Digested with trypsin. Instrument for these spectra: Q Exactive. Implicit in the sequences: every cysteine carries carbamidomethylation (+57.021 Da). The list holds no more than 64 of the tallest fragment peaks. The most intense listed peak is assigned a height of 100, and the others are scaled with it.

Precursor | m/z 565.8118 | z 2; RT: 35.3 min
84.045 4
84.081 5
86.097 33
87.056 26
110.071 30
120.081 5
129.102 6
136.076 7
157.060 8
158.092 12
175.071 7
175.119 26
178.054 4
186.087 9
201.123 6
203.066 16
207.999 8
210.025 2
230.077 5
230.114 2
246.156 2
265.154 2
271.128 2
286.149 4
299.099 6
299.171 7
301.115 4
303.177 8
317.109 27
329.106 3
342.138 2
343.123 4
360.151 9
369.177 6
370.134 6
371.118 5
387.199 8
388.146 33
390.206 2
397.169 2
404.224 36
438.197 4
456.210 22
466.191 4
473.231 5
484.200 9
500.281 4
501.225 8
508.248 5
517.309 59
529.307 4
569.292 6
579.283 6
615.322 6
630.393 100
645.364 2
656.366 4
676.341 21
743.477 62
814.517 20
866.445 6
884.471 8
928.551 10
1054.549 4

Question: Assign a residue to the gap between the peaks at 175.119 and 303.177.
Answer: Peak-to-peak difference 128.058; matches glutamine (Q), residue mass 128.059.

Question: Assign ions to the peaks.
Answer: 175.119 = y1 +R, 303.177 = y2 +Q, 404.224 = y3 +T, 517.309 = y4 +I, 630.393 = y5 +L, 743.477 = y6 +L, 814.517 = y7 +A, 928.551 = y8 +N, 203.066 = b2 +SD, 317.109 = b3 +N, 388.146 = b4 +A, 501.225 = b5 +L, 158.092 = y1-17, 286.149 = y2-17, 387.199 = y3-17, 500.281 = y4-17, 299.099 = b3-18, 370.134 = b4-18, 371.118 = b4-17, 484.200 = b5-17, 175.071 = a2, 360.151 = a4, 473.231 = a5, 186.087 = int NA, 230.077 = int DN, 230.114 = int TQ, 299.171 = int NAL, 301.115 = int DNA, 84.045 = imm(Q-17), 86.097 = imm(L/I), 87.056 = imm(N)

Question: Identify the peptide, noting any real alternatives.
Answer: SDNALLITQR
Conf.: 99%
Other possibilities: -